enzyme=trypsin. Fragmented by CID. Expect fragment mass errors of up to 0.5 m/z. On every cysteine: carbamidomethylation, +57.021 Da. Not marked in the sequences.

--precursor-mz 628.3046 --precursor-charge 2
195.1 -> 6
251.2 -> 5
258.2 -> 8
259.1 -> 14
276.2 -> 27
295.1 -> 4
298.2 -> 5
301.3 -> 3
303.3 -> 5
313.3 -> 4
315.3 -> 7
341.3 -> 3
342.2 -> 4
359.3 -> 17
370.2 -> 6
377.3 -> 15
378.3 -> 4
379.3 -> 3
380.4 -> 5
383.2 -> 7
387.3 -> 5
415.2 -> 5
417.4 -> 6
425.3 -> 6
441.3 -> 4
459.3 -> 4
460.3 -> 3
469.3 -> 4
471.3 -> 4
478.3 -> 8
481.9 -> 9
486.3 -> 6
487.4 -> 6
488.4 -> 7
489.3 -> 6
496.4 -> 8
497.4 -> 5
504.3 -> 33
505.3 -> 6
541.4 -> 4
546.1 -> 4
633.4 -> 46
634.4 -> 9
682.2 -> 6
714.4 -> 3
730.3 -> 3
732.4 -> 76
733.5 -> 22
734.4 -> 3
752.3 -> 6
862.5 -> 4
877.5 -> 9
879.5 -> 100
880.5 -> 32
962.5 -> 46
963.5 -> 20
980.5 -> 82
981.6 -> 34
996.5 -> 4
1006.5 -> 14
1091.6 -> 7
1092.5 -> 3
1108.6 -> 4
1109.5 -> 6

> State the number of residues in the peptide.
It contains 11 residues.

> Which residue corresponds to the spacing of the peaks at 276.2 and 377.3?
A difference of 101.1 is observed; it matches threonine (T), residue mass 101.0.

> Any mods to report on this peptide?
Yes. On the peptide: oxidation on M1.

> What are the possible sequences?
M[+15.9949]QTFVESNGVK 99%

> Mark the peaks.
b2-H2O 258.2, b2-NH3 259.1, b2 276.2, y3 303.3, b3-H2O 359.3, b3 377.3, b3 iso1 378.3, y4 417.4, y9-H2O^2 481.9, y5-H2O 486.3, y5-NH3 487.4, y5 504.3, y5 iso1 505.3, y6 633.4, y6 iso1 634.4, y7-H2O 714.4, y7 732.4, y7 iso1 733.5, b6 752.3, y8-NH3 862.5, y8 879.5, y8 iso1 880.5, y9 980.5, y9 iso1 981.6, y10 1108.6, b10 1109.5

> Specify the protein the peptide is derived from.
Zn-dependent protease (B9G79_13770, A0A1Z3NAS2, Bdellovibrio bacteriovorus), residues 174 to 184.